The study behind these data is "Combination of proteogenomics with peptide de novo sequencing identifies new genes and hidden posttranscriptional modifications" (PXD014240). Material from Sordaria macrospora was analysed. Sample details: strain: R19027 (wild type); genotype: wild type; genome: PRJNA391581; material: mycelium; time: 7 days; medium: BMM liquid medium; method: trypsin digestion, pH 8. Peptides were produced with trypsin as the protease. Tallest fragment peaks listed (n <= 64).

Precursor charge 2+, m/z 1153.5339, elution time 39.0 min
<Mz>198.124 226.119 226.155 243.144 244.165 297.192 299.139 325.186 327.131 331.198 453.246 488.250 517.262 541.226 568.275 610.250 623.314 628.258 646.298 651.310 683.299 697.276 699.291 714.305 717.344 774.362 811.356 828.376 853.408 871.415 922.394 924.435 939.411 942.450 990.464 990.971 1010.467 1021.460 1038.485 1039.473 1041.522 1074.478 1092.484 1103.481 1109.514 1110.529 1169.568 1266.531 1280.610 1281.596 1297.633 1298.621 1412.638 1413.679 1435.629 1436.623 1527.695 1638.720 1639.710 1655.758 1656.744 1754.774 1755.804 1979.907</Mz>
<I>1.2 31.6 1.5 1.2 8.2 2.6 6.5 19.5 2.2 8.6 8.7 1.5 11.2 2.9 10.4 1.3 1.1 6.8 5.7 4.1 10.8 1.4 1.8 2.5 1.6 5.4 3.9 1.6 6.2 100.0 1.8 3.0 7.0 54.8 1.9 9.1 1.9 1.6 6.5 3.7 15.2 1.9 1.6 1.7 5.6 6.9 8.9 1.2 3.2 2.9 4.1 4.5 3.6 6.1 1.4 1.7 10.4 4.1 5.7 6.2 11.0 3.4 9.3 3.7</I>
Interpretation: YYPQVQDDQQVAPGAEGESPK (prob. 0.99)
Modified residues: none
Formula: C100H148N26O37
Monoisotopic mass: 2305.0499 Da
Precursor mass error: +1.5 ppm
Cleavages seen: 15 of 20
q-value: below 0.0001
Protein's organism: Sordaria macrospora
Stretches of unproven order: P3-V5, G17-E18, P20-K21
Identified fragments: 244.165 y2 | 331.198 y3 | 517.262 y5 | 646.298 y6 | 717.344 y7 | 774.362 y8 | 871.415 y9 | 942.450 y10 | 1041.522 y11 | 1169.568 y12 | 1297.633 y13 | 1412.638 y14 | 1527.695 y15 | 1655.758 y16 | 828.376 y16 2+ | 1979.907 y19 | 990.464 y19 2+ | 327.131 b2 | 651.310 b5 | 1435.629 b12 | 226.155 y2-H2O | 853.408 y9-H2O | 924.435 y10-H2O | 1280.610 y13-NH3 | 1638.720 y16-NH3 | 299.139 a2 | 623.314 a5 | 198.124 int(PQ-CO) | 226.119 int(PQ) | 325.186 int(PQV) | 453.246 int(PQVQ) | 488.250 int(YPQV) | 541.226 int(PGAEGE) | 568.275 int(PQVQD) | 683.299 int(PQVQDD) | 1436.623 b12 isotope | 1639.710 y16-NH3 isotope